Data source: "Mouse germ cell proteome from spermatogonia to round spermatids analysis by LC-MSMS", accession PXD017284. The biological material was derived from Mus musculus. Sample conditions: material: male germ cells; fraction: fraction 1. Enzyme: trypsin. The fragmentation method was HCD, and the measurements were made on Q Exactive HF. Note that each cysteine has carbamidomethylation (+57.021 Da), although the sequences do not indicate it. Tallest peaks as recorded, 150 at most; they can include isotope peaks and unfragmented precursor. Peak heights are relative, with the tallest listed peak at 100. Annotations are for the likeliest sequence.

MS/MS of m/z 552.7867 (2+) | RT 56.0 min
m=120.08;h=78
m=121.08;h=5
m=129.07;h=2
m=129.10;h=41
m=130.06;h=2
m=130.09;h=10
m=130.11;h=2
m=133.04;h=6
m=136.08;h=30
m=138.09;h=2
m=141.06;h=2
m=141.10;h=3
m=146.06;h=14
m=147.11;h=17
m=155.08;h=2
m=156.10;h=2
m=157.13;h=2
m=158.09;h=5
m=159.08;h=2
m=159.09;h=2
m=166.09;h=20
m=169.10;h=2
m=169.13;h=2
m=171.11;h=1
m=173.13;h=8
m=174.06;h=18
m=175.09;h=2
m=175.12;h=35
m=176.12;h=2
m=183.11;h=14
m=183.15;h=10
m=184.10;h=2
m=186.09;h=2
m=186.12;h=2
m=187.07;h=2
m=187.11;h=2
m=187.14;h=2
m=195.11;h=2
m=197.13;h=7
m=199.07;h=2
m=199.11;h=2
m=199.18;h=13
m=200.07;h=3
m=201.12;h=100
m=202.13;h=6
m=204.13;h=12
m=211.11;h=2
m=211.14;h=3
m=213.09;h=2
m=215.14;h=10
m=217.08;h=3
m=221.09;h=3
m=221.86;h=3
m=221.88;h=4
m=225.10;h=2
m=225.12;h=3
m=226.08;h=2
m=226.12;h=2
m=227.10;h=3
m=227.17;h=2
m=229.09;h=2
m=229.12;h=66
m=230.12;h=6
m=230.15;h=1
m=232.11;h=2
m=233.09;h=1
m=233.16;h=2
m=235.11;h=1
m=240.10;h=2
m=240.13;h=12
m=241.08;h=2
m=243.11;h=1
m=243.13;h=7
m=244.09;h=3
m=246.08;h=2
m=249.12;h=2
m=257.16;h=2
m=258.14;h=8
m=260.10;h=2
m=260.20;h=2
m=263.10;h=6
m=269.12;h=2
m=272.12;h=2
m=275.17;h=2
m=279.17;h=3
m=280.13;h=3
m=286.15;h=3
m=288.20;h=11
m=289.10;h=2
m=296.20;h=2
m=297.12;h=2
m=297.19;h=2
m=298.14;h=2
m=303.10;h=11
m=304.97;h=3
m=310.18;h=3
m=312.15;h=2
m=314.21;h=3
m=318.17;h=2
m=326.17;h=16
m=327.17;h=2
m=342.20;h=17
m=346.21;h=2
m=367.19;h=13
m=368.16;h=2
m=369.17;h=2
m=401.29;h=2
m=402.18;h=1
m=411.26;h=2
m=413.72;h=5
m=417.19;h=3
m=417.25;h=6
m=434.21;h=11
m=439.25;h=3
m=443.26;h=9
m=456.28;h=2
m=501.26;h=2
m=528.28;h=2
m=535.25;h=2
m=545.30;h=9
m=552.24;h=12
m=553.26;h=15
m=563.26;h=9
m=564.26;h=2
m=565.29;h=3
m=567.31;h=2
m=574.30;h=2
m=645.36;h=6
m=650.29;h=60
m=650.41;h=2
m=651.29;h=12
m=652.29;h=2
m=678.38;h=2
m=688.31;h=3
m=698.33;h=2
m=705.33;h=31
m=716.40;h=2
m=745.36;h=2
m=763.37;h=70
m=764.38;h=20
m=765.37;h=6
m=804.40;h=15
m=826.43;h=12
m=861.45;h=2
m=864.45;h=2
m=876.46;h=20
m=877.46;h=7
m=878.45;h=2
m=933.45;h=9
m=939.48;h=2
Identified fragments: 175.12 -> y1 +R, 434.21 -> y3 +MQ, 563.26 -> y4 +E, 650.29 -> y5 +S, 763.37 -> y6 +I, 876.46 -> y7 +I, 229.12 -> b2 +DL, 342.20 -> b3 +I, 158.09 -> y1-NH3, 286.15 -> y2-NH3, 417.19 -> y3-NH3, 745.36 -> y6-H2O, 211.11 -> b2-H2O, 201.12 -> a2, 314.21 -> a3, 176.12 -> y1 M+1, 202.13 -> a2 M+1, 230.12 -> b2 M+1, 564.26 -> y4 M+1, 651.29 -> y5 M+1, 652.29 -> y5 M+2, 764.38 -> y6 M+1, 877.46 -> y7 M+1
Proposed sequence: DLIISEMQR
Confidence: firm
Calculated monoisotopic mass: 1103.5645 Da; Explained intensity: 39%; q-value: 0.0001; Protein match: Rho guanine nucleotide exchange factor 11 (Arhgef11, Q68FM7); Precursor neutral mass: 1103.559 Da; Order not fixed by the main ion series: D1-L2, M7-Q8